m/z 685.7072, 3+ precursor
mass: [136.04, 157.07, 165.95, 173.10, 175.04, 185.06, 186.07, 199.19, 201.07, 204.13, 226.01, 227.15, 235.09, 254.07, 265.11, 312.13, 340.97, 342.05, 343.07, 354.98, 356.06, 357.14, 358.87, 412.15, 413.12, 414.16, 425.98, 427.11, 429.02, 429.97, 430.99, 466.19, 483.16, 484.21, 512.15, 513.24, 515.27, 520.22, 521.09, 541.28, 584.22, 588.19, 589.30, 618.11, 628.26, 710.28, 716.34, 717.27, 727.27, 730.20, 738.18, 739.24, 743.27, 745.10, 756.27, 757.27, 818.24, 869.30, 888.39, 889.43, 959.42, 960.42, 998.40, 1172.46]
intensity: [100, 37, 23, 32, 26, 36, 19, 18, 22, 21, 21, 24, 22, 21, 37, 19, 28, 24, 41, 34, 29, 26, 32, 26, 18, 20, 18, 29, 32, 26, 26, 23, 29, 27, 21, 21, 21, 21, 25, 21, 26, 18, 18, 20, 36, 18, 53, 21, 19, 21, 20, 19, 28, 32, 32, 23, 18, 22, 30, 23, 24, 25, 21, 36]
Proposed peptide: ALNDPSSAIQVAATGALGTIGK (confidence 90%)
Modifications: none | Calculated monoisotopic mass: 2054.1008 Da | Precursor neutral mass: 2054.100 Da | Stretches of unproven order: A1-L2, N3-D4, P5-A8, Q10-V11, A13-T14, G15-A16, L17-I20, G21-K22
Ion assignments: a2+ at 157.07; b2+ at 185.06; y2+ at 204.13; y8++ at 358.87; b4+ at 414.16; a5+ at 483.16; b12++ at 584.22; y6+ at 588.19; y8+ at 716.34; y8+ M+1 at 717.27; b8-H2O+ at 738.18; b8+ at 756.27; b9+ at 869.30; y10+ at 888.39; y11+ at 959.42

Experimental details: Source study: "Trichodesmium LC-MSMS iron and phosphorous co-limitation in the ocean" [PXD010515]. Sample from Trichodesmium erythraeum IMS101. The sample: strain: IMS101. The protease used was trypsin. The instrument was Orbitrap Fusion. Fragment tolerance: 0.5 m/z.